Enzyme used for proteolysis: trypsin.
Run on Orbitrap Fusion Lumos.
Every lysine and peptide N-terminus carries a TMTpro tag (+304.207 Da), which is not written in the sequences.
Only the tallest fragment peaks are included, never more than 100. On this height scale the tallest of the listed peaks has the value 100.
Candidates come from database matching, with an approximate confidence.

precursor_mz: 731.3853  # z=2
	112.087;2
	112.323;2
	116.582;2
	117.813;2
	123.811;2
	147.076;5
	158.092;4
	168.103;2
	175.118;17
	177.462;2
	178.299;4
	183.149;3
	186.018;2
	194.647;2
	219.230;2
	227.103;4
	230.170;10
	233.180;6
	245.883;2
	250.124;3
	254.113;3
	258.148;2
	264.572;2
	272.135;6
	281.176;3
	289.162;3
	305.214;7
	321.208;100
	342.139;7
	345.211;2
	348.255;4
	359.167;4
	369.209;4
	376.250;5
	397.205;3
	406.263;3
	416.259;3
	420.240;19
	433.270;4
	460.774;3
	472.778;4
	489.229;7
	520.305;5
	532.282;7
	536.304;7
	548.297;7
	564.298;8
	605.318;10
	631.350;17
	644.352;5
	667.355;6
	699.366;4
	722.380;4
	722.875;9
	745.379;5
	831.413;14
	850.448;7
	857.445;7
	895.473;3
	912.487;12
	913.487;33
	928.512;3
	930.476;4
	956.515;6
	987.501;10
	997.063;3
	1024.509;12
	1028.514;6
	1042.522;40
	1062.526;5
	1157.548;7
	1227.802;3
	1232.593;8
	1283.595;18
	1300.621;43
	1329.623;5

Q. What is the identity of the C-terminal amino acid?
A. It is arginine (R).

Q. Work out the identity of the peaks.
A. 1042.52: y10, 420.24: b1, 175.12: y1, 631.35: y6, 831.41: b5, 1024.51: y10-H2O, 605.32: b3, 987.50: b7, 722.88: parent-NH3^2+, 548.30: b2, 305.21: whole tag, 857.45: y8, 532.28: y5, 272.14: y2-NH3, 520.31: a2, 930.48: b6, 722.38: parent-H2O^2+, 158.09: y1-NH3, 359.17: y3-NH3, 289.16: y2, 112.09: imm. R-NH3

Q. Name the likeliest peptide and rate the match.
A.
1. DQGPEVGVSNR, probability 0.99

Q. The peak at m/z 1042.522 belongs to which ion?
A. Ion y10 is the peak at m/z 1042.522: the last 10 residues (QGPEVGVSNR), charge 1+.

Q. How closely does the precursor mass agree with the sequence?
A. The theoretical value, m/z 731.3845, yields a relative error of +1.1 ppm.

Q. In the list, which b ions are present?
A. b1, b2, b3, b5, b6 and b7.